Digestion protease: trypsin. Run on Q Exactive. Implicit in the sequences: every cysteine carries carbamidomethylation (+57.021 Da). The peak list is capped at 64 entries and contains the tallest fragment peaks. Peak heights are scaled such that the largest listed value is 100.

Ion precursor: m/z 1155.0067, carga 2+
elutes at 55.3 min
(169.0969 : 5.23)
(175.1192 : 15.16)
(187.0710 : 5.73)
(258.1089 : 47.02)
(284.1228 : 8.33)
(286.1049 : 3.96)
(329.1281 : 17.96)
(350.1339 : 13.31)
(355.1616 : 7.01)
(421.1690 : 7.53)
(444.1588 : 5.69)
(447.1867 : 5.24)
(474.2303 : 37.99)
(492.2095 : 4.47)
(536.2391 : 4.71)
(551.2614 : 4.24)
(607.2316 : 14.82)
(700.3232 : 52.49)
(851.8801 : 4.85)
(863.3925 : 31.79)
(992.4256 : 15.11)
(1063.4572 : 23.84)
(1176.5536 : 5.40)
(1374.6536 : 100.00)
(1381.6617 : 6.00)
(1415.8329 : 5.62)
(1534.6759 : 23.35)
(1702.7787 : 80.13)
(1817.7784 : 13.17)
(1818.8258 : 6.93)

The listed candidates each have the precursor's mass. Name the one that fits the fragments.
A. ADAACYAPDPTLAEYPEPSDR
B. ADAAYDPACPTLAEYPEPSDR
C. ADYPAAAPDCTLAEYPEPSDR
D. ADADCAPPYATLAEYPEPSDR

Answer: B
Matched b and y ions stand at 10 for A, 16 for B, 10 for C and 9 for D.

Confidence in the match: 0.99
Annotated peaks:
1374.6536: y12
1702.7787: y15
700.3232: y6
258.1089: b3
474.2303: y4
863.3925: y7
1063.4572: y9
1534.6759: y13
329.1281: PAC internal
175.1192: y1
992.4256: y8
607.2316: b6
350.1339: AYD internal
1817.7784: y16
284.1228: DPA internal
421.1690: DAAY internal
187.0710: b2
1176.5536: y10
447.1867: AYDP internal
169.0969: PA internal
851.8801: y15(2+)
492.2095: b5